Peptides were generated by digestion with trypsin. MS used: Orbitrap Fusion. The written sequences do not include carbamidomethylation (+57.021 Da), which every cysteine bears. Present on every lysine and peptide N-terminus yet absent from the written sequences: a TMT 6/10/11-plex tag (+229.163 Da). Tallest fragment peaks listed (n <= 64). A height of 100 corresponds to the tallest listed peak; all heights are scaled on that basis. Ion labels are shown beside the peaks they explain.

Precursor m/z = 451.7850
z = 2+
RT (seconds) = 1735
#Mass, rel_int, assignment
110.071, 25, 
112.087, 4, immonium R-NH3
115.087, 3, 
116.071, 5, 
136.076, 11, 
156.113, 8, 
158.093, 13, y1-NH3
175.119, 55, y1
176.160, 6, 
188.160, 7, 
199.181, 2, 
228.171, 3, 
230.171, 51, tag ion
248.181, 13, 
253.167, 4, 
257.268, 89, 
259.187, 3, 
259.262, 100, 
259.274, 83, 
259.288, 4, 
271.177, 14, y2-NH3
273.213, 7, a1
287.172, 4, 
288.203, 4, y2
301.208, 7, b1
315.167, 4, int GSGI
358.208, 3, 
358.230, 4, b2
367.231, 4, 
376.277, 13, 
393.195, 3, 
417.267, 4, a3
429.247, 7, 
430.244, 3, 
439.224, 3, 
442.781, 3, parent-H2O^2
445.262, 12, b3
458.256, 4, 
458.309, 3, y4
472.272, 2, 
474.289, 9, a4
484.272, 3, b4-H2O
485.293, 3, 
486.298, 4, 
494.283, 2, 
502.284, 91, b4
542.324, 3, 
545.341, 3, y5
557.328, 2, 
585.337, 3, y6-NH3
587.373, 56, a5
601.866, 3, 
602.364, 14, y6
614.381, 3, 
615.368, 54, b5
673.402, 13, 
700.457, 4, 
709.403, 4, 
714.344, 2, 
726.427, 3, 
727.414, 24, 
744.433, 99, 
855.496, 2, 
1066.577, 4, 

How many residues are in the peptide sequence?
It has 7 residues.

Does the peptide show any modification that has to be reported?
No modification to report.

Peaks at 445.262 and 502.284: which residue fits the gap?
The interval measures 57.022 and matches glycine (G), residue mass 57.021.

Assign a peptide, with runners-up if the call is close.
1) AGSGILR - 0.99